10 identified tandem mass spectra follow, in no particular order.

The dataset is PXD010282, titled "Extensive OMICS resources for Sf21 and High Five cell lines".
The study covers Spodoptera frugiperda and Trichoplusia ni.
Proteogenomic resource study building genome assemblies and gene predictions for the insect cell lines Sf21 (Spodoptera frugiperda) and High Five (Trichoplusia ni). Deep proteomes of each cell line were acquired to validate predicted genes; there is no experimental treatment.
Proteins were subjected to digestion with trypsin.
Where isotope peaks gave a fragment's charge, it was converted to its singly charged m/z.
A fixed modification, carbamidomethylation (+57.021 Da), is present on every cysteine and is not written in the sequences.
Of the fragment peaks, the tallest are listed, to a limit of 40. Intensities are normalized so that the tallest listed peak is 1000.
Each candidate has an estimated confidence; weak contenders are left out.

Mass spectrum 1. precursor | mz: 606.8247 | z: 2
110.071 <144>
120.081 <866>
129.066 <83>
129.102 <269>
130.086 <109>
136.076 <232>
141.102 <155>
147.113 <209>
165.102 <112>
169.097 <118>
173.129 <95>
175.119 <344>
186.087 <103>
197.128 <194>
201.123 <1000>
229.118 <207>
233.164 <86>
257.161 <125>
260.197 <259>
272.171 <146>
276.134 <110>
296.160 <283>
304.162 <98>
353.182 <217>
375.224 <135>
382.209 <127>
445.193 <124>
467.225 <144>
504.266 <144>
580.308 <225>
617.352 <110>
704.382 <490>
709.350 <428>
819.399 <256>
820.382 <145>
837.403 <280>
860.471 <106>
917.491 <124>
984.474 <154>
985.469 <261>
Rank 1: [Gln->pyro-Glu]-QIAGGVSIEDLK, 99%
Intensity explained: 33%
Measured neutral mass: 1211.635 Da
Marked peaks: 129.10 [y1-H2O]; 130.09 [y1-NH3]; 147.11 [y1]; 186.09 [int AGG]; 197.13 [a2]; 260.20 [y2]; 296.16 [b3]; 353.18 [b4]; 375.22 [y3]; 445.19 [int SIED]; 504.27 [y4]; 617.35 [y5]; 704.38 [y6]; 860.47 [y8]; 917.49 [y9]

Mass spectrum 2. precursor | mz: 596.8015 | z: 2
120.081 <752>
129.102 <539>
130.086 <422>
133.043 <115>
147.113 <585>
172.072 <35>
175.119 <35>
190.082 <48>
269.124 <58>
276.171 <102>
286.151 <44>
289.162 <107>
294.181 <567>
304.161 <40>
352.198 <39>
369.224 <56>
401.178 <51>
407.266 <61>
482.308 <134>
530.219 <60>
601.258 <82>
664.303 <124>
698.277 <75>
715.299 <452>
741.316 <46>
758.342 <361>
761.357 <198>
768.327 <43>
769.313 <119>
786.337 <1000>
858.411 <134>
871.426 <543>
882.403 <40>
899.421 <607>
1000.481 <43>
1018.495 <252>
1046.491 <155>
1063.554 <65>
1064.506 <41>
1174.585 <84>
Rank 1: ERDEANALFK, 99%
Intensity explained: 85%
Measured neutral mass: 1191.588 Da
Marked peaks: 120.08 [F immonium]; 129.10 [y1-H2O]; 130.09 [y1-NH3]; 147.11 [y1]; 269.12 [b2-NH3]; 276.17 [y2-H2O]; 286.15 [b2]; 294.18 [y2]; 401.18 [b3]; 407.27 [y3]; 530.22 [b4]; 601.26 [b5]; 698.28 [b6-NH3]; 715.30 [b6]; 758.34 [a7]; 768.33 [b7-H2O]; 769.31 [b7-NH3]; 786.34 [b7]; 871.43 [a8]; 882.40 [b8-NH3]; 899.42 [b8]; 1018.50 [a9]; 1046.49 [b9]; 1063.55 [y9]

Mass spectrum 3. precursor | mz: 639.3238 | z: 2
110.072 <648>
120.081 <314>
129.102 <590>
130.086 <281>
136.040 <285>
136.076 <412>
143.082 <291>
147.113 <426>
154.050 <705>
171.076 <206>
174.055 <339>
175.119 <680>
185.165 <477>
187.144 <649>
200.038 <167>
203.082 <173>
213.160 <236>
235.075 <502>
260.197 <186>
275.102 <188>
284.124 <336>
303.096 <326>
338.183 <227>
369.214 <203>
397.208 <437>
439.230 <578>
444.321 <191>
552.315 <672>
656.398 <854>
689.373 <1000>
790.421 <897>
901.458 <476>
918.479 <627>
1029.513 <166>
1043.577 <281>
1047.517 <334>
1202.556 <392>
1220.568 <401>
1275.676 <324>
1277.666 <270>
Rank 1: SM[Oxidation]SSNVPDALIK, 90%
Intensity explained: 21%
Measured neutral mass: 1276.633 Da
Marked peaks: 129.10 [y1-H2O]; 130.09 [y1-NH3]; 147.11 [y1]; 171.08 [b2-CH4SO]; 235.08 [b2]; 260.20 [y2]; 444.32 [y4]; 656.40 [y6]; 1043.58 [y10]

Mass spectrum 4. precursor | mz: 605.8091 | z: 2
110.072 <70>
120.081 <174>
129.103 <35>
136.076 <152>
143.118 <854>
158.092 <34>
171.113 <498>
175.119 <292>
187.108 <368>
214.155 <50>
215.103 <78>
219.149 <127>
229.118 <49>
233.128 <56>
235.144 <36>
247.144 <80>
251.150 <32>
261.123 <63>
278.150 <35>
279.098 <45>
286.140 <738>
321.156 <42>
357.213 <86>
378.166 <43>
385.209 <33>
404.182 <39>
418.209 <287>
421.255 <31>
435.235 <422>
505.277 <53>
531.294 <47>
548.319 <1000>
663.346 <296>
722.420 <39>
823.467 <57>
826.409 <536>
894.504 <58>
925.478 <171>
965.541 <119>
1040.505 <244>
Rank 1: GLDVYDIPYR, 99%
Intensity explained: 86%
Measured neutral mass: 1209.604 Da
Marked peaks: 136.08 [Y immonium]; 143.12 [a2]; 158.09 [y1-NH3]; 171.11 [b2]; 175.12 [y1]; 187.11 [int DV-CO]; 215.10 [int DV]; 229.12 [int LD]; 233.13 [int PY-CO]; 261.12 [int PY]; 279.10 [int YD]; 286.14 [b3]; 321.16 [y2-NH3]; 357.21 [a4]; 378.17 [int DVY]; 385.21 [b4]; 418.21 [y3-NH3]; 435.24 [y3]; 531.29 [y4-NH3]; 548.32 [y4]; 663.35 [y5]; 826.41 [y6]; 925.48 [y7]; 1040.51 [y8]

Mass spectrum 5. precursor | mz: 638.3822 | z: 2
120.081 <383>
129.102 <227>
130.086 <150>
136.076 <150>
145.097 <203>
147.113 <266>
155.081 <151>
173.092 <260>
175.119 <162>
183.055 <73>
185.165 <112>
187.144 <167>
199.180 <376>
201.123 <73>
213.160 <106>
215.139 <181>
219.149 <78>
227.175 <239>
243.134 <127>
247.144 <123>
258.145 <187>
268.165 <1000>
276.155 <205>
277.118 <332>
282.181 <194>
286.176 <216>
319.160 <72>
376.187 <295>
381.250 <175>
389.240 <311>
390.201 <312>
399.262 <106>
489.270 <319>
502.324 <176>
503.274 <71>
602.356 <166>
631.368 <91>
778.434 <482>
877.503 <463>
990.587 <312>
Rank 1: ATILVFEILEK, 99%
Intensity explained: 89%
Measured neutral mass: 1274.750 Da
Marked peaks: 120.08 [F immonium]; 129.10 [y1-H2O]; 130.09 [y1-NH3]; 145.10 [a2]; 147.11 [y1]; 155.08 [b2-H2O]; 173.09 [b2]; 185.17 [int LV-CO]; 187.14 [int TI-CO]; 199.18 [int IL-CO]; 213.16 [int LV]; 215.14 [int TI]; 219.15 [int VF-CO]; 227.18 [int IL]; 243.13 [int EI]; 247.14 [int VF]; 258.15 [y2-H2O]; 268.17 [b3-H2O]; 276.16 [y2]; 277.12 [int FE]; 286.18 [b3]; 376.19 [int VFE]; 381.25 [b4-H2O]; 389.24 [y3]; 390.20 [int FEI]; 399.26 [b4]; 489.27 [int LVFE]; 502.32 [y4]; 631.37 [y5]; 778.43 [y6]; 877.50 [y7]; 990.59 [y8]

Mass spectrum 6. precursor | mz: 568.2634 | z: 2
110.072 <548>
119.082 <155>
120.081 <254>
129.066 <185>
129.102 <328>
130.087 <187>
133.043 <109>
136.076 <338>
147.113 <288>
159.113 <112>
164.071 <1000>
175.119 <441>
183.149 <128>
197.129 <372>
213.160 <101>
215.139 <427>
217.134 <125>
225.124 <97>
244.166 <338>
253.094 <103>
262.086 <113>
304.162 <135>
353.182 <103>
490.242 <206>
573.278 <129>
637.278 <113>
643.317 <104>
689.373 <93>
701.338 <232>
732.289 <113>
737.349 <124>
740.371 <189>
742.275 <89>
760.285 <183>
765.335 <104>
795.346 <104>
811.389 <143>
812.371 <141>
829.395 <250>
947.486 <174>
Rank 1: EIQQM[Oxidation]WER, 99%
Intensity explained: 26%
Measured neutral mass: 1134.512 Da
Marked peaks: 175.12 [y1]; 215.14 [a2]; 225.12 [b2-H2O]; 304.16 [y2]; 353.18 [b3-H2O]; 490.24 [y3]; 573.28 [y4-CH4SO]; 637.28 [y4]; 701.34 [y5-CH4SO]; 765.34 [y5]; 829.40 [y6-CH4SO]

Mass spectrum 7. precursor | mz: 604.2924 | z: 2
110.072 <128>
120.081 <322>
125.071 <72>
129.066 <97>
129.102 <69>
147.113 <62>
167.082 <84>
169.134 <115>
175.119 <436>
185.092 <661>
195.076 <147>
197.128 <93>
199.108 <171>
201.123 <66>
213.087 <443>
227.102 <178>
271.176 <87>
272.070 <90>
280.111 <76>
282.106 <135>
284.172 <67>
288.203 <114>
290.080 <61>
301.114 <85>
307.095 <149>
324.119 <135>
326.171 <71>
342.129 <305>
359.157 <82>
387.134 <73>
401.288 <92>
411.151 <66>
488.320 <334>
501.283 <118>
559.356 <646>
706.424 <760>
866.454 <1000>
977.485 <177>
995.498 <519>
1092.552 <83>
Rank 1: DPECFASLLR, 99%
Intensity explained: 81%
Measured neutral mass: 1206.570 Da
Marked peaks: 120.08 [F immonium]; 175.12 [y1]; 185.09 [a2]; 195.08 [b2-H2O]; 199.11 [int PE-CO]; 201.12 [int SL]; 213.09 [b2]; 227.10 [int PE]; 271.18 [y2-NH3]; 272.07 [int EC-H2O]; 288.20 [y2]; 290.08 [int EC]; 324.12 [b3-H2O]; 342.13 [b3]; 387.13 [int PEC]; 401.29 [y3]; 488.32 [y4]; 559.36 [y5]; 706.42 [y6]; 866.45 [y7]; 977.49 [y8-H2O]; 995.50 [y8]; 1092.55 [y9]

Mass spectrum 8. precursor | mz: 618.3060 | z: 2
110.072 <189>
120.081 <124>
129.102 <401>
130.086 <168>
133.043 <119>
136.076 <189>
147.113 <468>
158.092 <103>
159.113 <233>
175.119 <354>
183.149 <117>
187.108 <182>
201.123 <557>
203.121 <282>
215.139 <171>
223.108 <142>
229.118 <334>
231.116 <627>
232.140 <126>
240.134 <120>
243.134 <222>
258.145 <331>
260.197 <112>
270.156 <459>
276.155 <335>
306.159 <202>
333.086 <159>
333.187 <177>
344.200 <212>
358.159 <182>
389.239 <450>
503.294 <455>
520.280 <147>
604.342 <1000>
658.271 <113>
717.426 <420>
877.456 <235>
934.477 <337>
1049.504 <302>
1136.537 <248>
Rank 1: VSDGCITGLTGR, 99%
Intensity explained: 40%
Measured neutral mass: 1234.597 Da
Marked peaks: 133.04 [C(cam) immonium]; 158.09 [y1-NH3]; 159.11 [a2]; 175.12 [y1]; 187.11 [b2]; 232.14 [y2]; 333.09 [int DGC]; 333.19 [y3]; 503.29 [y5]; 604.34 [y6]; 717.43 [y7]; 877.46 [y8]; 934.48 [y9]; 1049.50 [y10]; 1136.54 [y11]

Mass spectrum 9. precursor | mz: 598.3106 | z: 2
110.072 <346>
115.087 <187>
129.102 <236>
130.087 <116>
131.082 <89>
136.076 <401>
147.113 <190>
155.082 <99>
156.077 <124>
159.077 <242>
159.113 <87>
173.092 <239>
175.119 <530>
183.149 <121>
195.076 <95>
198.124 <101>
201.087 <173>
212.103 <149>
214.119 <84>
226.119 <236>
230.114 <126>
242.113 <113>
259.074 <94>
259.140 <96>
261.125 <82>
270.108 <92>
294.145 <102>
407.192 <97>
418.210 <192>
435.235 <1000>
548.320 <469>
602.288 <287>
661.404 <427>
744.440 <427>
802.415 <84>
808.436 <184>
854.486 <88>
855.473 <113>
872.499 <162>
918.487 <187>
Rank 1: TGTQM[Oxidation]ILPYR, 99%
Intensity explained: 56%
Measured neutral mass: 1194.607 Da
Marked peaks: 131.08 [a2]; 136.08 [Y immonium]; 159.08 [b2]; 175.12 [y1]; 212.10 [int TQ-H2O]; 230.11 [int TQ]; 242.11 [b3-H2O]; 261.13 [int M[Oxidation]I]; 418.21 [y3-NH3]; 435.24 [y3]; 548.32 [y4]; 661.40 [y5]; 744.44 [y6-CH4SO]; 808.44 [y6]; 872.50 [y7-CH4SO]

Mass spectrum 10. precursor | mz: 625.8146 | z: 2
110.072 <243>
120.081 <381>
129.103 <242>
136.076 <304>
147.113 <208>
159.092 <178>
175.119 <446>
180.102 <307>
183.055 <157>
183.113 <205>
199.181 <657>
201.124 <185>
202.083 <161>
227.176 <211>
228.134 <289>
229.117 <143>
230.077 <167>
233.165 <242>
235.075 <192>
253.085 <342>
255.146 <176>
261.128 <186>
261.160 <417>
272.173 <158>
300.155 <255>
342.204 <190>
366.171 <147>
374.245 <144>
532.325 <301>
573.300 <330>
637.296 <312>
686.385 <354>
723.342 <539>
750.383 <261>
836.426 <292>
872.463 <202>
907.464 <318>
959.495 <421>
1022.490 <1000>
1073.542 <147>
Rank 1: INSWLSM[Oxidation]VER, 90%
Intensity explained: 26%
Measured neutral mass: 1249.615 Da
Marked peaks: 159.09 [W immonium]; 175.12 [y1]; 228.13 [b2]; 573.30 [y5-CH4SO]; 637.30 [y5]; 686.39 [y6-CH4SO]; 750.38 [y6]; 872.46 [y7-CH4SO]; 959.50 [y8-CH4SO]; 1073.54 [y9-CH4SO]